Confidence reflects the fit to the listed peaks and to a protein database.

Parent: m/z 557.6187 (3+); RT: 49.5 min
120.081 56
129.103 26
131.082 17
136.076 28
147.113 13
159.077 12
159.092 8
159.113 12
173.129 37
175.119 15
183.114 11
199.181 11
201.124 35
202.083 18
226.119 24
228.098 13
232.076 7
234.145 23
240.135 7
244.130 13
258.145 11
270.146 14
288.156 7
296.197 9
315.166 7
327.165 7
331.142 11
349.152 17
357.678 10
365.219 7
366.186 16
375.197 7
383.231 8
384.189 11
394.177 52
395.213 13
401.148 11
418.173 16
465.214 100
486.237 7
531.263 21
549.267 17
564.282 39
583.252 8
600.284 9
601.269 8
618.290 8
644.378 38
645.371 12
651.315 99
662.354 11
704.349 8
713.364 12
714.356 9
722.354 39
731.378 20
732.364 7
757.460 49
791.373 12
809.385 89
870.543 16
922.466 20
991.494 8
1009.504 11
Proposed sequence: ISISNFSLSASVAC(+57.02)SK
Confidence: 99%
Lower-ranked matches: nothing close
Chemical formula: C71H119N19O25S
Mass error: -0.2 ppm
Matched intensity: 67%
Backbone bonds with an ion: 11 of 15
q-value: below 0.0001
Order taken from the database: I1-S2, I3-F6
Ion assignments: 120.081 immonium F, 129.103 y1-H2O, 131.082 int SA-CO, 147.113 y1, 159.077 int SA, 173.129 a2, 183.114 b2-H2O, 201.124 b2, 202.083 int SN, 232.076 int AC(+57.02), 234.145 y2, 240.135 int ASV-H2O, 258.145 int ASV, 270.146 int SIS-H2O, 288.156 int SIS, 296.197 b3-H2O, 315.166 int ISN, 331.142 int VAC(+57.02), 349.152 int SNF, 383.231 b4-H2O, 394.177 y3, 418.173 int SVAC(+57.02), 465.214 y4, 564.282 y5, 651.315 y6, 662.354 b6, 722.354 y7, 731.378 b7-H2O, 732.364 b7-NH3, 791.373 y8-H2O, 809.385 y8, 922.466 y9, 991.494 y10-H2O, 1009.504 y10

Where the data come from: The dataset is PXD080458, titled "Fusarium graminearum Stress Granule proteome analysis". The sample was prepared from Fusarium graminearum. The sample: extract: stress granule-enriched fraction. Protein cleavage by trypsin. For these measurements the instrument was Q Exactive.